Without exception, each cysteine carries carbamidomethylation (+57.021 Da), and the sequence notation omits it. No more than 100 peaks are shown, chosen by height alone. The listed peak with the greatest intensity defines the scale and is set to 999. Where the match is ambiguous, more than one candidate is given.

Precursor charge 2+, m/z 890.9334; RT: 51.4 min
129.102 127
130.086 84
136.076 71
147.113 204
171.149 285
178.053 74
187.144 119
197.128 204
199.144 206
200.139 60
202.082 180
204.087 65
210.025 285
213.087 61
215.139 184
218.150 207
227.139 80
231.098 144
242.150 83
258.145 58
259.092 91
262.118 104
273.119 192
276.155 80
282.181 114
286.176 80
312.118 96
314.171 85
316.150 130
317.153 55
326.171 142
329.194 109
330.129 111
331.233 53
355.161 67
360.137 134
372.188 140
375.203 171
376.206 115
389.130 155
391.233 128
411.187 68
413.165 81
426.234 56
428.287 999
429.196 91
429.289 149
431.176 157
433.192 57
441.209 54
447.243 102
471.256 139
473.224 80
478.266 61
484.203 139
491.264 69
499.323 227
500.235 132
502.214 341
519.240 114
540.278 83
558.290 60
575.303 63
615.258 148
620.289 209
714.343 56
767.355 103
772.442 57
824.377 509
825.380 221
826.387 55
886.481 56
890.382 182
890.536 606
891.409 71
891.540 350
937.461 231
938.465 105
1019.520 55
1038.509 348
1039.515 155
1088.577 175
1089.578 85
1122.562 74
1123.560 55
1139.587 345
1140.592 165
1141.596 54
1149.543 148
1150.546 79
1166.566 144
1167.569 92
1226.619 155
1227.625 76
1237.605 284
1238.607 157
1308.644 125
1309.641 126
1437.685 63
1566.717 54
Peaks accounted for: y1 = 147.113 | y2 = 276.155 | y4 = 519.240 | y5 = 620.289 | y6 = 767.355 | y7 = 824.377 | y8 = 937.461 | y9 = 1038.509 | y10 = 1166.566 | y11 = 1237.605 | y12 = 1308.644 | y13 = 1437.685 | y14 = 1566.717 | b2 = 215.139 | b4 = 473.224 | y1-H2O = 129.102 | y1-NH3 = 130.086 | y2-H2O = 258.145 | y4-NH3 = 502.214 | y10-NH3 = 1149.543 | b2-H2O = 197.128 | b3-H2O = 326.171 | a2 = 187.144 | int EEA-H2O = 312.118 | int EEA = 330.129 | int TEE = 360.137 | int AAQT = 372.188 | int TEEA = 431.176 | y7 isotope = 825.380 | y7 2nd isotope = 826.387 | y8 isotope = 938.465 | y9 isotope = 1039.515 | y10-NH3 isotope = 1150.546 | y10 isotope = 1167.569 | y11 isotope = 1238.607 | y12 isotope = 1309.641
Possible sequences: {"ITEEAAQTLGFTNEEK": "confident"}
Elemental formula: C76H121N19O30; Matched intensity: 39%; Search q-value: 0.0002; Species: Porites lobata; Precursor neutral mass: 1779.852 Da; Order taken from the database: I1-T2, N13-E14

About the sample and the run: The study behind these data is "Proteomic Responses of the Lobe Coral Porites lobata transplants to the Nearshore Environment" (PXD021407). Organism(s): Porites lobata. Sample details: material: coral fragment; extract: host S9 post-mitochondrial protein fraction, tryptic digest. The enzyme used for digestion was trypsin. Run on Q Exactive, fragmented with HCD.